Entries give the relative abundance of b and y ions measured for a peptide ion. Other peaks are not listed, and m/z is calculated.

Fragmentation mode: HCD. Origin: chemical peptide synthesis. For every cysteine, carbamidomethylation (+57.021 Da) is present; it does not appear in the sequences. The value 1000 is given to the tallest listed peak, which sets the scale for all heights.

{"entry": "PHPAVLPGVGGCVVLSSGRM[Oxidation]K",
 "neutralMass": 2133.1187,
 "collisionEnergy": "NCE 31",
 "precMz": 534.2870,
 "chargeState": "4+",
 "mzs": [147.1128,235.1190,294.1482,297.6550,308.1843,332.1717,341.1711,356.7107,385.2214,397.7131,403.2088,434.7556,447.2473,496.7815,502.2773,507.2708,576.7968,594.3028,605.3076,615.3613,633.8183,670.8608,681.3348,683.3525,711.8632,760.3896,769.4355,794.4189,868.5040,893.4873,992.5557,1266.6293],
 "intensities": [40,730,20,10,20,40,40,10,50,90,270,10,80,60,990,840,50,160,90,780,610,30,460,220,560,1000,310,390,20,200,50,20],
 "annotation": ["y1+","b2+","y2+","y5++","b6++","b3+","y6++","b7++","b8++","y7++","b4+","b9++","y8++","y9++","b5+","y4+","y10++","y5+","y11++","b6+","y12++","b14++","y6+","y13++","y14++","y15++","b8+","y7+","b9+","y8+","y9+","y12+"]}

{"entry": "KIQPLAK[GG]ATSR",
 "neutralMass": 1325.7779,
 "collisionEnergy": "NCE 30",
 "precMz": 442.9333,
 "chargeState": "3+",
 "mzs": [175.1190,242.1863,262.1510,338.6905,363.1987,370.2449,374.2090,430.7511,434.2358,447.2820,467.2976,479.2774,580.3817,651.4188,676.3737,747.4108,860.4948,957.5476],
 "intensities": [90,30,90,150,430,300,120,20,1000,20,140,290,90,200,230,340,50,40],
 "annotation": ["y1+","b2+","y2+","y5++","y3+","b3+","y6++","y7++","y4+","b7++","b4+","y8++","b5+","b6+","y5+","y6+","y7+","y8+"]}

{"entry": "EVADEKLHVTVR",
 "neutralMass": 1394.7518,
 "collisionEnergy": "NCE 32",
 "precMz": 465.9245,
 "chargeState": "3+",
 "mzs": [175.1190,229.1183,274.1874,306.1848,362.7269,375.2350,426.7743,474.3035,491.2956,548.8091,584.3276,611.3624,633.8619,724.4464,852.5414],
 "intensities": [350,80,60,220,70,420,260,490,480,370,1000,770,50,510,110],
 "annotation": ["y1+","b2+","y2+","y5++","y6++","y3+","y7++","y4+","y8++","y9++","y10++","y5+","y11++","y6+","y7+"]}

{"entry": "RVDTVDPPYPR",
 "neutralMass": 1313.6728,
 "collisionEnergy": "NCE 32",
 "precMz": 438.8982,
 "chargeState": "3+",
 "mzs": [175.1190,256.1768,266.6476,272.1717,315.1739,371.2037,435.2350,472.2514,532.2878,571.3198,629.3406,686.3468,744.3675],
 "intensities": [90,30,130,140,430,280,110,620,1000,220,710,630,20],
 "annotation": ["y1+","b2+","y4++","y2+","y5++","b3+","y3+","b4+","y4+","b5+","y5+","b6+","y6+"]}

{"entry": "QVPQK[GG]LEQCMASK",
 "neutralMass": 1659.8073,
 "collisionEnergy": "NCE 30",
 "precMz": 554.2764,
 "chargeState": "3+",
 "mzs": [147.1128,228.1343,234.1448,305.1819,436.2224,469.2587,596.2531,604.7917,668.8210,717.3474,724.3116,766.8816,853.3542,966.4383,1208.5762],
 "intensities": [70,140,110,80,80,40,120,50,20,1000,160,20,170,100,50],
 "annotation": ["y1+","b2+","y2+","y3+","y4+","b7++","y5+","y9++","y10++","y11++","y6+","y12++","y7+","y8+","y9+"]}

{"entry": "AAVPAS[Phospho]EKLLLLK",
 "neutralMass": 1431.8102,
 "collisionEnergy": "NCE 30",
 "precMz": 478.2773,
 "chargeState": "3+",
 "mzs": [143.0815,147.1128,242.1499,260.1969,373.2809,486.3650,512.2961,596.3411,599.4490,645.8752,727.5440,856.5866],
 "intensities": [360,230,100,220,80,40,40,1000,50,200,30,30],
 "annotation": ["b2+","y1+","b3+","y2+","y3+","y4+","y8++","y10++","y5+","y11++","y6+","y7+"]}

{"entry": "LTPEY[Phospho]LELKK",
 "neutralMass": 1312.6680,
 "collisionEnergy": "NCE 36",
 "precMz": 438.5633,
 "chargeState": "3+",
 "mzs": [147.1128,194.6496,215.1390,275.2078,388.2918,437.2277,501.7490,517.3344,550.2754,630.4185,684.2640,797.3481,873.4481,1002.4907],
 "intensities": [1000,150,760,610,470,30,30,220,650,180,270,150,320,350],
 "annotation": ["y1+","y3++","b2+","y2+","y3+","y6++","y7++","y4+","y8++","y5+","b5+","b6+","y6+","y7+"]}

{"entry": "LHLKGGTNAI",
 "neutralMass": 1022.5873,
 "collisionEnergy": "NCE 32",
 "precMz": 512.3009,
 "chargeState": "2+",
 "mzs": [132.1019,203.1390,251.1503,317.1819,354.2136,364.2343,411.2350,446.7536,455.7589,492.3293,532.2725,549.3508,606.3722,660.3675,707.4199,773.4516,821.4628,892.4999,910.5105],
 "intensities": [290,240,1000,30,40,260,70,140,510,30,30,20,30,220,80,630,200,200,70],
 "annotation": ["y1+","y2+","b2+","y3+","b7++","b3+","b8++","b9++","y9++","b4+","y6+","b5+","b6+","y7+","b7+","y8+","b8+","b9+","y9+"]}

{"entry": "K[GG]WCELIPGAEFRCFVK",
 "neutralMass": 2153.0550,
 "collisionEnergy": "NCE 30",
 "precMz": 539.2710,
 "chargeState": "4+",
 "mzs": [147.1128,246.1812,359.6525,404.2061,416.1945,428.7285,429.2245,528.7684,557.2791,589.2551,605.8055,662.3475,718.2977,831.3818,856.4498,944.4658,985.4924,1056.5295,1113.5510],
 "intensities": [50,10,20,190,20,10,20,10,90,20,1000,40,120,270,20,30,10,10,30],
 "annotation": ["y1+","y2+","b4++","y10+++","b5++","y6++","b2+","y8++","y9++","b3+","y10++","y11++","b4+","b5+","y6+","b6+","y7+","y8+","y9+"]}

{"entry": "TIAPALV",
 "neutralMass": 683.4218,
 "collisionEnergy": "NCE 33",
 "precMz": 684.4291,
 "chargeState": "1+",
 "mzs": [215.1390,231.1703,286.1761,302.2074,383.2289,399.2602,454.2660,470.2973,567.3501],
 "intensities": [250,330,130,60,110,1000,110,230,40],
 "annotation": ["b2+","y2+","b3+","y3+","b4+","y4+","b5+","y5+","b6+"]}